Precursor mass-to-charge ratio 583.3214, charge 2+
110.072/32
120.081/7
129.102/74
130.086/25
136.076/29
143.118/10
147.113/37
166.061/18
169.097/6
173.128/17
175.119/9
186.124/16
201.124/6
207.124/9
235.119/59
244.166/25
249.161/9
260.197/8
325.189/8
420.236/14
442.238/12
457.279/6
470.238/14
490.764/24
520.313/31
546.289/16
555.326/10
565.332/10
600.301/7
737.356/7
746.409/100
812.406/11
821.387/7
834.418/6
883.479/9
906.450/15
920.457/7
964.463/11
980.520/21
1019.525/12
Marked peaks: 110.072 (immonium H), 129.102 (y1-H2O), 130.086 (y1-NH3), 136.076 (immonium Y), 147.113 (y1), 169.097 (b2-NH3), 186.124 (b2), 207.124 (internal PH-CO), 235.119 (internal PH), 260.197 (y2), 420.236 (b4), 442.238 (y7^2), 490.764 (y8^2), 520.313 (y4), 600.301 (internal PEPYL), 746.409 (y6), 906.450 (b8), 980.520 (y8), 1019.525 (b9)
Best hit: GKPHPEPYLK (prob. 0.99)
Mods: none | Monoisotopic mass: 1164.6291 Da | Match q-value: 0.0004 | Cleavage: one end was not made by the enzyme | Residues the ladder does not order: G1-K2, P5-E6, P7-Y8

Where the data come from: organism=Saccharomyces cerevisiae. Yeast grown in YPD to OD600 1.0; bead-beater lysis; anti-FLAG or IgG bead pull-down of tagged bait; on-bead reduction, alkylation, trypsin digestion; C18 desalting; nanoLC (PepMap C18, 70 min gradient) on Q Exactive HF, DDA; Proteome Discoverer search with phosphosites. Recorded for this sample: material: affinity-purified protein complexes from cell lysate; medium: YPD rich medium; time: grown to OD600 1.0; extract: anti-FLAG or IgG bead affinity purification, on-bead trypsin digest. Digestion protease: trypsin. Instrument: Q Exactive HF, HCD.